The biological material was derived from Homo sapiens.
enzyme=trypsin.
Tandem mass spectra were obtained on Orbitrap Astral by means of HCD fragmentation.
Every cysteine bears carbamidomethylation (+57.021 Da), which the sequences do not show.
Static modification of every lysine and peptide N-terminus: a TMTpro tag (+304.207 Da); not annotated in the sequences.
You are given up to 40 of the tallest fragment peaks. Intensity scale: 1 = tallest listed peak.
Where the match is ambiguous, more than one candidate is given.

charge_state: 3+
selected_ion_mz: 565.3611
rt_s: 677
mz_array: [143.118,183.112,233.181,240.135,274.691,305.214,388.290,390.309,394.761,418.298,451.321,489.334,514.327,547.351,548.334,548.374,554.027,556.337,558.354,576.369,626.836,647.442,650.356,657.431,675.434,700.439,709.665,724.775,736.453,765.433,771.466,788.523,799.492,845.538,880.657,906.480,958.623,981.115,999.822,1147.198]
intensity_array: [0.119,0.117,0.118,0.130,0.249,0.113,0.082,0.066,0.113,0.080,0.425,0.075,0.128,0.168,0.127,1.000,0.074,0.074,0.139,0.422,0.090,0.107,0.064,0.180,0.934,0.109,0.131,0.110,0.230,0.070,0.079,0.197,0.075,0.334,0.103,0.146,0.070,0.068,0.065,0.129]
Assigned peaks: 274.691 -> y2++ | 305.214 -> whole tag | 390.309 -> a1 | 418.298 -> b1 | 451.321 -> y1 | 489.334 -> b2 | 548.374 -> y2 | 558.354 -> b3-H2O | 576.369 -> b3 | 647.442 -> a4 | 657.431 -> b4-H2O | 675.434 -> b4 | 736.453 -> y4 | 788.523 -> b5 | 845.538 -> b6 | 958.623 -> b7
First choice: IASVLGISTPK
Match confidence: 99%
PTMs: only the fixed ones; Calculated monoisotopic mass: 1693.0635 Da; Precursor error: -1.2 ppm; Explained intensity: 65%; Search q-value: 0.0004; Source protein: Protein FAM177A1 (FAM177A1, Q8N128); Organism: Homo sapiens; Neutral mass: 1693.061 Da